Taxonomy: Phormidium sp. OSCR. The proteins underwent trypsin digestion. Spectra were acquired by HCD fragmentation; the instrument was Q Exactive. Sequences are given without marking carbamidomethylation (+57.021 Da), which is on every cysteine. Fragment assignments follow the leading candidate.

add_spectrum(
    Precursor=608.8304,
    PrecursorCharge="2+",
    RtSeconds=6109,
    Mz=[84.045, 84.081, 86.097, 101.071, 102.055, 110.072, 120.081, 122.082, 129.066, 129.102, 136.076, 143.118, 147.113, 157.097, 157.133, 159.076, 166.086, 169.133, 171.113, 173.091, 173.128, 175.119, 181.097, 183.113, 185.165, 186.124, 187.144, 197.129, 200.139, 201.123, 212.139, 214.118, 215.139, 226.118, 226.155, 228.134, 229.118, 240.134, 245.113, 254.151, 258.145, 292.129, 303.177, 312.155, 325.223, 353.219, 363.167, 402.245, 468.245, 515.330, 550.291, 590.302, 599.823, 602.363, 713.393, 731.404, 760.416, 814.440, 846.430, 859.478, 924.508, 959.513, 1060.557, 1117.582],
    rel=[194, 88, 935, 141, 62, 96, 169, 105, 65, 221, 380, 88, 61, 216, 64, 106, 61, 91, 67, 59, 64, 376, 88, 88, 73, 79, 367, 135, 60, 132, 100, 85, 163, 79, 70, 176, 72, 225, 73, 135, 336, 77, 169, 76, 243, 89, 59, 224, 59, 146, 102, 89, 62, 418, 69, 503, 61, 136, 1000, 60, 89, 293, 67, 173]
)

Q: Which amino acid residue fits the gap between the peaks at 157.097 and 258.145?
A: The peaks are 101.048 apart, matching threonine (T) with residue mass 101.048.

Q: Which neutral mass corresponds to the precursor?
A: It comes to 1215.646 Da, via (m/z − 1.00728) × 2.

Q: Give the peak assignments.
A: 84.045 immonium E-H2O, 86.097 immonium L/I, 101.071 immonium Q, 102.055 immonium E, 129.102 a2, 157.097 b2, 159.076 internal-GT, 173.128 internal-SL-CO, 175.119 y1, 183.113 internal-SL-H2O, 187.144 internal-TL-CO, 197.129 internal-TL-H2O, 200.139 internal-VQ-CO, 201.123 internal-SL, 215.139 internal-TL, 228.134 internal-VQ, 229.118 internal-LD, 240.134 b3-H2O, 258.145 b3, 303.177 y2, 353.219 b4-H2O, 402.245 y3, 468.245 b5-H2O, 515.330 y4, 550.291 y10-H2O²⁺, 599.823 p-H2O²⁺, 602.363 y5, 713.393 y6-H2O, 731.404 y6, 846.430 y7, 959.513 y8, 1060.557 y9, 1117.582 y10

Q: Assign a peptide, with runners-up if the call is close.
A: VGTLDESLVQR, 99%

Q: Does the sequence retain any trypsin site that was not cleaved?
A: No.

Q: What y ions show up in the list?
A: y1, y2, y3, y4, y5, y6, y7, y8, y9 and y10.